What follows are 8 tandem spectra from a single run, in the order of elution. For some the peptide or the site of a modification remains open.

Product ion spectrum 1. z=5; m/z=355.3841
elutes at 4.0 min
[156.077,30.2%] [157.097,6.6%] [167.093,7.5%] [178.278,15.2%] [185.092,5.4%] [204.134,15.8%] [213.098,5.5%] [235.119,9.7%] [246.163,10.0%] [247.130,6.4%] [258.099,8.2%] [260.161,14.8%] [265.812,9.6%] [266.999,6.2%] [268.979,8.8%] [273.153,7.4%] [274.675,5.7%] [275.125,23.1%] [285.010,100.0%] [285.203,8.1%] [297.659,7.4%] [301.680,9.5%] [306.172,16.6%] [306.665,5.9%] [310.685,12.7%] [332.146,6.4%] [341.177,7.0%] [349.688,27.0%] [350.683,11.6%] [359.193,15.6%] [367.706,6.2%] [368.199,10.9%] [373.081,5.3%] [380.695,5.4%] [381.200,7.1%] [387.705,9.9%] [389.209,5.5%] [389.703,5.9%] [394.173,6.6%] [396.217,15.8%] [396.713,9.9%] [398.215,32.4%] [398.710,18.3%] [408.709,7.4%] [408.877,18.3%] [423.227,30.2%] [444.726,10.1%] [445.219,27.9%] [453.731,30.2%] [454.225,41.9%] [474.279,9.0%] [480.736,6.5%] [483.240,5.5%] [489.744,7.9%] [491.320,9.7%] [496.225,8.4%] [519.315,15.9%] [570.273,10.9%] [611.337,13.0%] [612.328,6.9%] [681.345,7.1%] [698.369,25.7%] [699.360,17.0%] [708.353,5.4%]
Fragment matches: int(PS-CO) (157.097); int(PS) (185.092); y2 (204.134); int(PH) (235.119); b4++ (260.161); y7+++ (265.812); b2 (285.203); y5-NH3++ (297.659); b5-H2O++ (301.680); y5++ (306.172); b5++ (310.685); y6-NH3++ (341.177); y6++ (349.688); b6-H2O++ (359.193); b6++ (368.199); int(SHR) (381.200); b7-H2O++ (387.705); y7-H2O++ (389.209); y7-NH3++ (389.703); b7++ (396.713); y7++ (398.215); b8-H2O++ (445.219); b8++ (454.225); y4 (474.279); b9-H2O++ (480.736); b9++ (489.744); a4 (491.320); b4 (519.315); y5 (611.337); y6-NH3 (681.345); y6 (698.369)
Likeliest peptide: RKPHTN(+0.98)GDAPSHRNGK (0.80) / another sequence or form (0.20)

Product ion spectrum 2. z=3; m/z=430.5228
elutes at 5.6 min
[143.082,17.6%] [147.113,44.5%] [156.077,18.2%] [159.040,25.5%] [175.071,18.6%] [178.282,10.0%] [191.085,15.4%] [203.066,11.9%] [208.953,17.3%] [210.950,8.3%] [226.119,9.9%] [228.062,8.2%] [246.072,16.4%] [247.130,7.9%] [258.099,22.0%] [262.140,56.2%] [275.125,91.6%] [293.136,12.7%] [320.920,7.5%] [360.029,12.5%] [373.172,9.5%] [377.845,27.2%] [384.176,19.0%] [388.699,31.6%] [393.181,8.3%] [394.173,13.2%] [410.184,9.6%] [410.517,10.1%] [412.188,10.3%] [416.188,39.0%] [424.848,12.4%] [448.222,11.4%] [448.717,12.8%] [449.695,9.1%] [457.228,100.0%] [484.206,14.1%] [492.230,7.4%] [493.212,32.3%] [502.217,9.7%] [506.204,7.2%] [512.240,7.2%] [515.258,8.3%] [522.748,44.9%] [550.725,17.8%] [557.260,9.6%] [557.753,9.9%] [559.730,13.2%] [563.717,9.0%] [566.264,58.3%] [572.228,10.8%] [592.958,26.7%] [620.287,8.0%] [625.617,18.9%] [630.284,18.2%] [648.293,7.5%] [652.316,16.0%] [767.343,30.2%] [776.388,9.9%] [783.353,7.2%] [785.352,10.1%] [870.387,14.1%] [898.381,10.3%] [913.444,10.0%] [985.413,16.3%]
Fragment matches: y1 (147.113); b1 (159.040); b2-H2O (228.062); b2 (246.072); y2 (262.140); y3-H2O (373.172); y9+++ (377.845); y6++ (388.699); precursor-NH3+++ (424.848); y7-H2O++ (448.222); y7-NH3++ (448.717); y7++ (457.228); y4 (492.230); b8-NH3++ (506.204); int(SMHR) (512.240); int(RQTE) (515.258); y8++ (522.748); y9-H2O++ (557.260); y9-NH3++ (557.753); b9-NH3++ (563.717); y9++ (566.264); b9++ (572.228); y5 (620.287); y6 (776.388); y7 (913.444)
Likeliest peptide: (+43.01)-DSMHRQTEDK (0.90)
PTMs: carbamylation on the N-terminus | Intensity explained: 46% | Cleavages seen: 8 of 9 | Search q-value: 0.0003 | Order not fixed by the main ion series: T7-E8

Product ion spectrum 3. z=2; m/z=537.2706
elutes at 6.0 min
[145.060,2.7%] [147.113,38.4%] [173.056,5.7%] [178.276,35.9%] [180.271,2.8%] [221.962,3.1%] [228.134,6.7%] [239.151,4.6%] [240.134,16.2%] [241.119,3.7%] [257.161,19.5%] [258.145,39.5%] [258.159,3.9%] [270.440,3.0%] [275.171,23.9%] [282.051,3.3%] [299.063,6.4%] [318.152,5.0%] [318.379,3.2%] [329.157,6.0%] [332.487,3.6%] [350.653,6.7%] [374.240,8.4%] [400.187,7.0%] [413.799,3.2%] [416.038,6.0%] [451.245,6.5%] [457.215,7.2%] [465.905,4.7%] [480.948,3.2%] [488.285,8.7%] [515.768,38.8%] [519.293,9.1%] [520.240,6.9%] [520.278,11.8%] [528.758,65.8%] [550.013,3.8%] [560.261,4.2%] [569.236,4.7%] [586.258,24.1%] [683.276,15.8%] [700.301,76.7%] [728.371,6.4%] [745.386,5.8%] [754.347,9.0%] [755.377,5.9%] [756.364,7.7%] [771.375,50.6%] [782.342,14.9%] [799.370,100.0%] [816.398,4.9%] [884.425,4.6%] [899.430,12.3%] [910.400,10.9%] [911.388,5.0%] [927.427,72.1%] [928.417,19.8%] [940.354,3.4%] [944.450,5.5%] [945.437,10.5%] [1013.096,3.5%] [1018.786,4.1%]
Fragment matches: a1 (145.060); y1 (147.113); b1 (173.056); int(VQ) (228.134); y2-H2O (257.161); y2-NH3 (258.145); y2 (275.171); b2 (329.157); b5++ (350.653); y3 (374.240); b6++ (400.187); y7++ (451.245); b3 (457.215); y4 (488.285); precursor-NH3++ (528.758); b4-NH3 (569.236); b4 (586.258); b5-NH3 (683.276); b5 (700.301); y6 (745.386); a6 (771.375); b6-NH3 (782.342); b6 (799.370); a7 (899.430); b7-NH3 (910.400); b7 (927.427)
Likeliest peptide: (+43.01)-ERQENVQK (0.45) / another sequence or form (0.55)

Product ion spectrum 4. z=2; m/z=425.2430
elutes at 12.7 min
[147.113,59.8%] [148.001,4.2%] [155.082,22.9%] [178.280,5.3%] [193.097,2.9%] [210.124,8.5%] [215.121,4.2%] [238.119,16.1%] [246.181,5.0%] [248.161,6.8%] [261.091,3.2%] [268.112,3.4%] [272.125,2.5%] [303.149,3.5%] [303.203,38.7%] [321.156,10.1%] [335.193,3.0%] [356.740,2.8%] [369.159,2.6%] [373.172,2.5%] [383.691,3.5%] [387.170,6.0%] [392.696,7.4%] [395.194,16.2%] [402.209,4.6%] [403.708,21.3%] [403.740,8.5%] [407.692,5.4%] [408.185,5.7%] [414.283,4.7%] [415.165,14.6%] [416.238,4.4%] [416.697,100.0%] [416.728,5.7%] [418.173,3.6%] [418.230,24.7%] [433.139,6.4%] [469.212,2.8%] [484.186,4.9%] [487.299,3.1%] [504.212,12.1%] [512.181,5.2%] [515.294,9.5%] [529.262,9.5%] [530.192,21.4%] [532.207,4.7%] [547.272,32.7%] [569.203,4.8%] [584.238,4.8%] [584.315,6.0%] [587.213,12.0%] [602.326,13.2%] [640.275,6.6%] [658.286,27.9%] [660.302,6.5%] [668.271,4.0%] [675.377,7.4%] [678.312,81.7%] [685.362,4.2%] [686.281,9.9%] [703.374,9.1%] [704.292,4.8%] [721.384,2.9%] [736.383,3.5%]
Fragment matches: y1 (147.113); y2 (248.161); y3 (335.193); b3 (402.209); precursor-H2O++ (416.238); precursor-NH3++ (416.728); a4 (487.299); b4 (515.294); b5-H2O (584.315); b5 (602.326); a6 (675.377); b6-H2O (685.362); b6 (703.374)
Likeliest peptide: (+43.01)-RTTLSTK (0.50) / another sequence or form (0.50)

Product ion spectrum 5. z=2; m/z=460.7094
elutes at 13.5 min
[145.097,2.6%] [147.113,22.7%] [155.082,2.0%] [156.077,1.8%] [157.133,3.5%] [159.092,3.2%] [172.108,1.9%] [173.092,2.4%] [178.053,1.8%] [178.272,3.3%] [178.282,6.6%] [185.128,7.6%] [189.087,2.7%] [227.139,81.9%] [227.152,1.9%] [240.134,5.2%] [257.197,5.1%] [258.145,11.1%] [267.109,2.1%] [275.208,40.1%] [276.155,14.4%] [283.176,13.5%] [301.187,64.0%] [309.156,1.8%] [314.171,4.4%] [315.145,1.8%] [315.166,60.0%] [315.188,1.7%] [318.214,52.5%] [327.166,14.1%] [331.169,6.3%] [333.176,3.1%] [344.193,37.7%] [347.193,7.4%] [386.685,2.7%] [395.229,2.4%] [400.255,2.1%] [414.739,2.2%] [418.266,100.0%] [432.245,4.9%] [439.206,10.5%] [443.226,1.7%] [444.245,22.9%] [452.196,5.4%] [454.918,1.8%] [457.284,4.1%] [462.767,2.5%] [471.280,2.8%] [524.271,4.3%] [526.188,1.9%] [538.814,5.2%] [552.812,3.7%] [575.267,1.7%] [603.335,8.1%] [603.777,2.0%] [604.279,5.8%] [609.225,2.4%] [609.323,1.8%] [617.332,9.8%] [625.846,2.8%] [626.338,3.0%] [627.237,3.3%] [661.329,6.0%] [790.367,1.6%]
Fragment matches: y1 (147.113); y5++ (331.169); y6-H2O++ (386.685); y3 (395.229); precursor-NH3++ (452.196); y4 (524.271); b4 (526.188); b5-H2O (609.225); b5 (627.237); y5 (661.329); y6 (790.367)
Likeliest peptide: (+43.01)-SEHETFK (0.30) / another sequence or form (0.70)

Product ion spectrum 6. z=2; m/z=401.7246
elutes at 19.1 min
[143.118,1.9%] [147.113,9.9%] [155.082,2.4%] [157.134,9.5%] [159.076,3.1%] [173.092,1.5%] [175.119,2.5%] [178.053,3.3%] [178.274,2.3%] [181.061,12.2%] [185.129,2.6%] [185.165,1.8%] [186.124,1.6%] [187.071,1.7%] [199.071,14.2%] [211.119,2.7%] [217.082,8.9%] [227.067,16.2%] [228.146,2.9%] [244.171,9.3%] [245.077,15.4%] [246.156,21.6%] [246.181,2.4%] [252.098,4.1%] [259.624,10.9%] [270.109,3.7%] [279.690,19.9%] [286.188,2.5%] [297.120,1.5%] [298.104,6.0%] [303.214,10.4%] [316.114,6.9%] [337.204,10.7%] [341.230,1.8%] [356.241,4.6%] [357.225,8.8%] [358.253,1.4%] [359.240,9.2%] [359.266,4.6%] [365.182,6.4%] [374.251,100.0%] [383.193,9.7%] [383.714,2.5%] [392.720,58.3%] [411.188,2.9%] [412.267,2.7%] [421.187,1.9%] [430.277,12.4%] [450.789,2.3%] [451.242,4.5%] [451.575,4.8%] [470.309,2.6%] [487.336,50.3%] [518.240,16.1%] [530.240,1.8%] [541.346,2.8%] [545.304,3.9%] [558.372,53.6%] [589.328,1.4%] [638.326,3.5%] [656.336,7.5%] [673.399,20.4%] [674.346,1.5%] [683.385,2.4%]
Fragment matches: y1 (147.113); int(AI-CO) (157.134); int(DA-CO) (159.076); int(AI) (185.129); int(DA) (187.071); a2 (217.082); b2-H2O (227.067); int(AR) (228.146); y4++ (244.171); b2 (245.077); y5++ (279.690); y2-NH3 (286.188); b3-H2O (298.104); y2 (303.214); b3 (316.114); y6++ (337.204); int(IAR) (341.230); y3-H2O (356.241); y3-NH3 (357.225); y3 (374.251); precursor-H2O++ (392.720); b4-H2O (411.188); int(AIAR) (412.267); y4-NH3 (470.309); y4 (487.336); y5-NH3 (541.346); y5 (558.372); b6-H2O (638.326); b6 (656.336); y6 (673.399)
Likeliest peptide: EDAIARK (0.99)
PTMs: none | Intensity explained: 72% | Cleavages seen: 6 of 6 | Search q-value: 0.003 | Order not fixed by the main ion series: none

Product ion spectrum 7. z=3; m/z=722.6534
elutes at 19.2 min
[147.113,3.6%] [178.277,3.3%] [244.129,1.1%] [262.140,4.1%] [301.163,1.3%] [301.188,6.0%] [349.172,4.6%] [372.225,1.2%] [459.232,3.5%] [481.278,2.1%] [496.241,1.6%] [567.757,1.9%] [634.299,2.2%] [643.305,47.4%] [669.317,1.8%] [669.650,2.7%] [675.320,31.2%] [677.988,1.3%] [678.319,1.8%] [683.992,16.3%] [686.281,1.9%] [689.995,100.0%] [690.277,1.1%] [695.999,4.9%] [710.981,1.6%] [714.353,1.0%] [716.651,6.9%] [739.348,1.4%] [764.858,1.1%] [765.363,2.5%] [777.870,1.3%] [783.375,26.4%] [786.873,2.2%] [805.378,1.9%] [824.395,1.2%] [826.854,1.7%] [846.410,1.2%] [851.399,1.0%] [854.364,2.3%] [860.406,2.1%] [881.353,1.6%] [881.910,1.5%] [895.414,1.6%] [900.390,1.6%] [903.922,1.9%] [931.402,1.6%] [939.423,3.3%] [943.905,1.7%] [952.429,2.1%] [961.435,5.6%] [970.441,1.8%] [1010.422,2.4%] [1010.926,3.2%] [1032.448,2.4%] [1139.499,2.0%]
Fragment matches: y1 (147.113); y2-H2O (244.129); y2 (262.140); b3 (301.163); y3 (349.172); b5 (459.232); y4 (496.241); b11++ (567.757); y12-H2O++ (634.299); y12++ (643.305); precursor-H3PO4+++ (689.995); b8 (714.353); precursor-H2O+++ (716.651); b9-H3PO4 (783.375); b17-H3PO4++ (786.873); y16-H3PO4++ (805.378); b17-H2O++ (826.854); y16++ (854.364); b18-H3PO4++ (860.406); b9 (881.353); b18-H2O++ (900.390); b19-H3PO4++ (903.922); y9 (931.402); b19-H2O++ (943.905); b20-H3PO4++ (961.435); b20++ (1010.422); b20++ iso1 (1010.926); y10 (1032.448)
Likeliest peptide: GSRSAPGTS(+79.97)PRTSSSSSFSDK (0.99)
PTMs: phosphorylation on S9 | Intensity explained: 71% | Cleavages seen: 10 of 20 | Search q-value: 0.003 | Organism: Homo sapiens | Order not fixed by the main ion series: G1-R3, S4-A5, P6-T8, P10-R11

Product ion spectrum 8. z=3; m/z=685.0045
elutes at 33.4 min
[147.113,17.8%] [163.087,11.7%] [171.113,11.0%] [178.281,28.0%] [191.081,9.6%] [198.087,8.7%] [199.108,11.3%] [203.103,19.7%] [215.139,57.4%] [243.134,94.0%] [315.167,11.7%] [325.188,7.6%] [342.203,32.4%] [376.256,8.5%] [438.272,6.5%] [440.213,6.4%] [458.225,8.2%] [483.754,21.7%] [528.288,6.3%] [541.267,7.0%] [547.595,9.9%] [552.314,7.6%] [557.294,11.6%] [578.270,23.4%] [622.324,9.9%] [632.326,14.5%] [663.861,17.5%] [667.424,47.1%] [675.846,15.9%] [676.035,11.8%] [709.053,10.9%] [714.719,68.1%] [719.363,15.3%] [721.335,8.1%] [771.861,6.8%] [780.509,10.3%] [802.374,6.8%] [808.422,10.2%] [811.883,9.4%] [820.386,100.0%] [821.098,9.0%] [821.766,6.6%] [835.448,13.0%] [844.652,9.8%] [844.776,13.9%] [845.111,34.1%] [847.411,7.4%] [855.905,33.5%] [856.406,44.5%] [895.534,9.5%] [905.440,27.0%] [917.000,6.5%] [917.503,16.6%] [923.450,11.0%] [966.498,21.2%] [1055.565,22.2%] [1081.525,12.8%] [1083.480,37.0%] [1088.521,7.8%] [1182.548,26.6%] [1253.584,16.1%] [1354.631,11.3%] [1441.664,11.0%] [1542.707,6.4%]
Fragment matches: y1 (147.113); int(VA) (171.113); int(PT) (199.108); a2 (215.139); b2 (243.134); b3 (342.203); y3 (376.256); int(PTSTA) (458.225); int(PTSTAV) (557.294); y5 (622.324); y13++ (721.335); y14++ (771.861); y7 (808.422); y15++ (820.386); y16++ (855.905); y16++ iso1 (856.406); y17++ (905.440); y8 (923.450); y9 (1083.480); y10 (1182.548); y11 (1253.584); y12 (1354.631); y13 (1441.664); y14 (1542.707)
Likeliest peptide: LEVAPTSTAVC(+57.02)DSVMDTKK as its M+1 isotope (0.99)
PTMs: carbamidomethylation on C11 | Intensity explained: 50% | Cleavages seen: 14 of 18 | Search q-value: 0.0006 | Organism: Homo sapiens | Order not fixed by the main ion series: L1-E2, S13-V14, M15-D16, T17-K18

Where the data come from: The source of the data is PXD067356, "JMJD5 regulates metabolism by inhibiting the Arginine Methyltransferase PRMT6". The study covers Homo sapiens and Mus musculus. The study asks how the dioxygenase JMJD5 acts on its targets and identifies arginine hydroxylation of ISY1, which then inhibits PRMT6. These runs analyse ISY1 in the presence of wild-type or catalytically dead JMJD5, in triplicate, presumably to detect the JMJD5-dependent hydroxylation. Sample details: genotype: JMJD5 catalytically dead mutant. Enzyme: trypsin. Acquisition details: instrument Orbitrap Fusion Lumos, fragmentation HCD.